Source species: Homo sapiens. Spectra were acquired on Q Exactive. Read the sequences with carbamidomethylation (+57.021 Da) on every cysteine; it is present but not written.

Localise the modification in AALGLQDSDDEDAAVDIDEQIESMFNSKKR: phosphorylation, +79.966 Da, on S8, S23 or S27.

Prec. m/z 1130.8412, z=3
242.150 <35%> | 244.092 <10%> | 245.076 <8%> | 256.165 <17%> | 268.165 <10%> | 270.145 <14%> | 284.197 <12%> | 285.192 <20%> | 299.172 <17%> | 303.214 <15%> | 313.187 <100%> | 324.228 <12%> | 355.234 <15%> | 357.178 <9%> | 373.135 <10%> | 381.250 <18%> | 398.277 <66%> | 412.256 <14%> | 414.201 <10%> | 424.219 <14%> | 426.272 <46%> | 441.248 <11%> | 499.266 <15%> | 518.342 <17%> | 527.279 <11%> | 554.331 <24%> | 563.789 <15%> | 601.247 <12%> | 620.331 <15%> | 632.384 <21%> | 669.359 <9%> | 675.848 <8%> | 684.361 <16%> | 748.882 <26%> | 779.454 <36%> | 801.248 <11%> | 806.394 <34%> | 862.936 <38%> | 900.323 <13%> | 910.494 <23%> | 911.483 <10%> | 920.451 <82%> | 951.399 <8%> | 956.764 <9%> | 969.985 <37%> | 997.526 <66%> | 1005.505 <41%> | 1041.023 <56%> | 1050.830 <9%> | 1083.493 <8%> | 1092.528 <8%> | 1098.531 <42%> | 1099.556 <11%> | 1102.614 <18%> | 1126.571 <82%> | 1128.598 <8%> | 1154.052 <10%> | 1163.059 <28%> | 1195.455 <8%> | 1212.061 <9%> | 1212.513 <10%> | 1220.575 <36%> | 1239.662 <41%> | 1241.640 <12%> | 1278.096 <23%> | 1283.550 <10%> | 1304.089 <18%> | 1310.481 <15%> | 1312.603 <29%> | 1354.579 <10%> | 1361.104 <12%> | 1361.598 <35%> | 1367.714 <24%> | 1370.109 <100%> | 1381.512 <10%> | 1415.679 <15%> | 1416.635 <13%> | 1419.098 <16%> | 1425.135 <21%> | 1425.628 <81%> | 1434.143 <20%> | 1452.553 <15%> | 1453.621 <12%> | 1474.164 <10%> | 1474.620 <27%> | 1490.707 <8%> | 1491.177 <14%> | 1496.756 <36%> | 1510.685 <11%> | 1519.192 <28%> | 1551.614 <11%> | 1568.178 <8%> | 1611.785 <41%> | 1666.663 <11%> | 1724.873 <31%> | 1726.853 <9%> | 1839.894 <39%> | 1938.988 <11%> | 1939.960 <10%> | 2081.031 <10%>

The modification sits at S8, so the peptide is AALGLQDS[Phospho]DDEDAAVDIDEQIESMFNSKKR. Checked against y15++ at 920.451, y8+ at 997.526 and y9+ at 1126.571: S8 fits, no fit for S23. Modification at S8 explains y15++ at 920.451, y8+ at 997.526 and y9+ at 1126.571; modification at S27 does not.

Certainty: 0.99
What each peak is: 1370.109 y24-H3PO4++ | 313.187 b4+ | 920.451 y15++ | 1126.571 y9+ | 398.277 a5+ | 997.526 y8+ | 1041.023 y18++ | 426.272 b5+ | 1098.531 y19++ | 1239.662 y10+ | 1005.505 y17++ | 1611.785 y13+ | 1839.894 y15+ | 862.936 y14++ | 969.985 y16++ | 1220.575 y21++ | 779.454 y6+ | 1496.756 y12+ | 242.150 LQ internal | 806.394 y13++ | 1724.873 y14+ | 1312.603 y23-H3PO4++ | 1163.059 y20++ | 1519.192 y27-H3PO4++ | 1474.620 y25-NH3++ | 748.882 y12++ | 1367.714 y11+ | 554.331 b6+ | 1278.096 y22++ | 910.494 y7+ | 632.384 y5+ | 1434.143 y25-H3PO4++ | 285.192 a4+ | 518.342 y4+ | 256.165 b3+ | 299.172 GLQ internal | 684.361 y11++ | 1419.098 y24++ | 1310.481 b12+ | 303.214 y2+ | 620.331 y10++ | 563.789 y9++ | 499.266 y8++ | 355.234 ALGL internal | 1452.553 b14+ | 412.256 LGLQ internal | 284.197 LGL internal | 1666.663 b16+ | 1551.614 b15+ | 1381.512 b13+ | 244.092 QD internal | 2081.031 y18+ | 1212.513 b12-H3PO4+ | 1283.550 b13-H3PO4+ | 1154.052 y20-H2O++ | 911.483 y7+ isotope | 1354.579 b14-H3PO4+ | 414.201 GLQD internal | 373.135 DEQ internal | 357.178 LQD internal | 669.359 b7+ | 1212.061 y21-NH3++ | 245.076 DE internal | 675.848 y11-NH3++ | 1083.493 y28+++ | 1195.455 b11+ | 1568.178 y27++